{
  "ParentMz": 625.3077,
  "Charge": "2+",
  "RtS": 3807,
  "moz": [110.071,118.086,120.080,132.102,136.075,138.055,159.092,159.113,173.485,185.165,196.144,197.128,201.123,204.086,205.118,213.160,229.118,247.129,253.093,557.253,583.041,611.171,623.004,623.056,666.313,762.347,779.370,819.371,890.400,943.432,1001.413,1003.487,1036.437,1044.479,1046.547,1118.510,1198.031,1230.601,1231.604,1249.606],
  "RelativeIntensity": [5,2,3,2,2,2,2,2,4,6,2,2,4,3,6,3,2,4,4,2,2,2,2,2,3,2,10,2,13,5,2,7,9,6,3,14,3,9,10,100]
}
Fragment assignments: y1 = 132.102, y2 = 247.129, b2 = 201.123, b7 = 762.347, b8 = 819.371, b9 = 890.400, b10 = 1003.487, b11 = 1118.510, y2-H2O = 229.118, precursor = 1249.606, imm H = 110.071
ID: SLHDPPDGALDI
Match probability: 0.99
Precursor mass error: +1.8 ppm | Explained intensity: 58% | Protein match: Protein NYNRIN (NYNRIN, Q9P2P1) | Protein's organism: Homo sapiens | Stretches of unproven order: S1-L2, H3-D7

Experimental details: This one is from Homo sapiens. Conditions of this sample: run type: fraction series; strain: SK-N-MC expressing HLA-A*02:01; material: cells; health: Ewing sarcoma; treatment: untreated; extract: HLA class I peptides (bb7.2 immunoprecipitation); fraction: 10. There was no protease digestion in this experiment. The measurements were made on Orbitrap Fusion.